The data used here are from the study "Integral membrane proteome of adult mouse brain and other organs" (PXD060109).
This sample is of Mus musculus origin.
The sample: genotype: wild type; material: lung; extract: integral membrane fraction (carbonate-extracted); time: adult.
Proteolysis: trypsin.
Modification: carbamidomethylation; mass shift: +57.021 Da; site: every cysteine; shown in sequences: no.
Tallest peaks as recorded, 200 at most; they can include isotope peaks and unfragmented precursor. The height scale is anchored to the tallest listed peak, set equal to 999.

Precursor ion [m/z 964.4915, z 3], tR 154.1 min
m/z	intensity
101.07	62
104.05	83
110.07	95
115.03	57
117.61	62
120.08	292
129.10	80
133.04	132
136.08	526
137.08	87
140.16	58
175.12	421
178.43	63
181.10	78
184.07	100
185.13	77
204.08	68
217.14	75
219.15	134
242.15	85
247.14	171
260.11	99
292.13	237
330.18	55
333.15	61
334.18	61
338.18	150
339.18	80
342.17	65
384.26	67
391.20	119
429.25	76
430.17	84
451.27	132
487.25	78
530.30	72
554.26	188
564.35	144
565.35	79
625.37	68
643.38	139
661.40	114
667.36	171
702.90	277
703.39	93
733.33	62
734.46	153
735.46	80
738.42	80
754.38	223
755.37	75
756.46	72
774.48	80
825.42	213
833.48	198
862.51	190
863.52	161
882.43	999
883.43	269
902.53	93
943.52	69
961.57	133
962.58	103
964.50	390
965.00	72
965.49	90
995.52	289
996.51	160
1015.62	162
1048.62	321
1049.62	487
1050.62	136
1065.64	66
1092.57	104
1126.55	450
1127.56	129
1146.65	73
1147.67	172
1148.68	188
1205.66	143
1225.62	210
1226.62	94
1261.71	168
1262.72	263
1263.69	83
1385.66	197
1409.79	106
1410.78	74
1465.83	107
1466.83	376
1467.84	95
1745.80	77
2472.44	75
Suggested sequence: FVLTSIIQLMSCLCVMIGASIYTDR, firm, 99%
Elemental formula: C127H211N31O37S4
Calculated mass: 2890.4465 Da
Mass error: +2.1 ppm
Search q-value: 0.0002
Organism: Mus musculus
Fragment matches:
175.12  y1 +R
391.20  y3 +TD
554.26  y4 +Y
754.38  y6 +SI
825.42  y7 +A
882.43  y8 +G
995.52  y9 +I
1126.55  y10 +M
1225.62  y11 +V
1385.66  y12 +C
1745.80  y15 +SCL
247.14  b2 +FV
661.40  b6
774.48  b7 +I
902.53  b8 +Q
1015.62  b9 +L
1146.65  b10 +M
530.30  b5-H2O
643.38  b6-H2O
756.46  b7-H2O
219.15  a2
242.15  internal IQ
260.11  internal CV
101.07  immonium Q
104.05  immonium M
120.08  immonium F
133.04  immonium C(cam)
136.08  immonium Y
137.08  immonium Y 13C
883.43  y8 13C
1226.62  y11 13C
Probable co-eluting peptide: GLYQGFNVSVQGIIIYR, 2+, precursor 964.03. Ions: y2 338.18, y3 451.27, y4 564.35, y6 734.46, y7 862.51, y9 1048.62